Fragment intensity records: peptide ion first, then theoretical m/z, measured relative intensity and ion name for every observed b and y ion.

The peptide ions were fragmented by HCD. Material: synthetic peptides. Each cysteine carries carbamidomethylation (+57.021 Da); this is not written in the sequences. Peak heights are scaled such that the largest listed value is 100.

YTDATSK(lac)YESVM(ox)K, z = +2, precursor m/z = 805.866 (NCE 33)
[
147.113,64% "y1+"
265.118,61% "b2+"
294.148,73% "y2+"
380.145,100% "b3+"
393.217,25% "y3+"
451.182,24% "b4+"
480.249,82% "y4+"
609.291,40% "y5+"
772.355,72% "y6+"
839.378,11% "b7+"
972.471,36% "y7+"
1059.503,80% "y8+"
1160.550,51% "y9+"
1231.588,26% "y10+"
1346.614,44% "y11+"
1447.662,15% "y12+"
]

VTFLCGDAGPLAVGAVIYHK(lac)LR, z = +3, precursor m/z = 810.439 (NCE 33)
[
175.119,8% "y1+"
201.123,13% "b2+"
288.203,5% "y2+"
313.193,2% "y4++"
348.192,10% "b3+"
394.724,2% "y5++"
461.276,4% "b4+"
488.319,10% "y3+"
564.830,4% "y9++"
614.364,6% "y10++"
621.307,4% "b5+"
625.378,18% "y4+"
649.883,5% "y11++"
678.328,1% "b6+"
754.951,15% "y13++"
783.462,17% "y14++"
788.441,31% "y5+"
818.980,13% "y15++"
876.494,3% "y16++"
901.525,30% "y6+"
905.005,15% "y17++"
1000.594,21% "y7+"
1071.631,15% "y8+"
1128.652,100% "y9+"
1227.721,55% "y10+"
1298.758,34% "y11+"
1411.842,6% "y12+"
1508.895,12% "y13+"
1565.916,9% "y14+"
]

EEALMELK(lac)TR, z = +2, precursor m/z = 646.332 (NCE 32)
[
175.119,19% "y1+"
259.092,25% "b2+"
276.167,15% "y2+"
330.130,34% "b3+"
443.214,7% "b4+"
476.283,29% "y3+"
481.771,1% "y7++"
574.254,3% "b5+"
589.367,40% "y4+"
703.297,1% "b6+"
718.409,64% "y5+"
849.450,100% "y6+"
962.534,30% "y7+"
1016.497,1% "b8+"
1033.571,32% "y8+"
1117.545,1% "b9+"
]

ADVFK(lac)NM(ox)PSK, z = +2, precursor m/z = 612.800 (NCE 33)
[
147.113,60% "y1+"
187.071,38% "b2+"
234.145,16% "y2+"
286.140,53% "b3+"
331.198,91% "y3+"
396.700,4% "y6++"
433.208,4% "b4+"
470.234,30% "y7++"
519.768,7% "y8++"
592.276,79% "y5+"
633.324,4% "b5+"
792.392,100% "y6+"
939.460,81% "y7+"
1038.529,12% "y8+"
]

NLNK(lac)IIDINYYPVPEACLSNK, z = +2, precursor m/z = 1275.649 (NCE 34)
[
147.113,7% "y1+"
228.134,46% "b2+"
261.156,7% "y2+"
342.177,31% "b3+"
348.188,18% "y3+"
461.272,13% "y4+"
542.293,100% "b4+"
655.377,26% "b5+"
720.845,25% "y12++"
768.461,9% "b6+"
883.488,12% "b7+"
996.572,8% "b8+"
]

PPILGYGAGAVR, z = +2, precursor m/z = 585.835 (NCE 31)
[
175.119,100% "y1+"
195.113,17% "b2+"
308.197,13% "b3+"
402.246,3% "y4+"
421.281,14% "b4+"
432.240,12% "y9++"
473.283,9% "y5+"
530.305,78% "y6+"
537.309,32% "y11++"
750.389,82% "y8+"
826.446,20% "b9+"
863.473,50% "y9+"
897.483,11% "b10+"
976.557,26% "y10+"
996.551,3% "b11+"
1073.610,26% "y11+"
]

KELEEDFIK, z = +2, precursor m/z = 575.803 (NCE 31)
[
147.113,100% "y1+"
258.145,50% "b2+"
260.197,26% "y2+"
326.171,2% "y5++"
371.229,13% "b3+"
372.674,1% "b6++"
407.265,21% "y3+"
446.208,5% "b7++"
447.234,4% "y7++"
500.271,6% "b4+"
511.756,1% "y8++"
522.292,10% "y4+"
629.314,3% "b5+"
651.335,12% "y5+"
744.341,23% "b6+"
780.377,31% "y6+"
891.409,27% "b7+"
893.461,55% "y7+"
1004.494,21% "b8+"
1022.504,52% "y8+"
]

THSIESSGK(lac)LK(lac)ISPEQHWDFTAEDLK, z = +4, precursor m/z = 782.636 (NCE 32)
[
147.113,100% "y1+"
220.119,3% "b4++"
239.114,22% "b2+"
260.197,59% "y2+"
326.146,10% "b3+"
375.224,25% "y3+"
438.230,18% "b11+++"
439.230,21% "b4+"
500.241,15% "b9++"
537.286,12% "b14+++"
539.251,6% "y13+++"
568.262,16% "y14+++"
568.273,16% "b5+"
575.304,8% "y5+"
631.296,3% "y10++"
656.841,4% "b11++"
676.351,8% "y6+"
710.357,24% "y17+++"
742.337,13% "b7+"
759.847,25% "y12++"
769.041,6% "b19+++"
799.358,17% "b8+"
808.373,78% "y13++"
823.420,34% "y7+"
851.889,89% "y14++"
908.431,76% "y15++"
938.447,18% "y8+"
999.474,38% "b9+"
1008.489,31% "y16++"
1009.496,18% "y25+++"
1065.031,11% "y17++"
1095.545,3% "b18++"
1112.558,51% "b10+"
1226.593,4% "b20++"
1261.585,15% "y10+"
1312.674,6% "b11+"
1389.643,4% "y11+"
1518.686,3% "y12+"
1615.739,9% "y13+"
1702.771,4% "y14+"
]

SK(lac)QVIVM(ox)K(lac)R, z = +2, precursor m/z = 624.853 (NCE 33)
[
175.119,53% "y1+"
258.145,3% "b4++"
288.155,100% "b2+"
375.235,10% "y2+"
416.214,71% "b3+"
481.279,4% "y7++"
515.282,24% "b4+"
522.270,27% "y3+"
621.339,54% "y4+"
628.366,3% "b5+"
727.435,1% "b6+"
734.423,76% "y5+"
833.491,62% "y6+"
961.550,83% "y7+"
]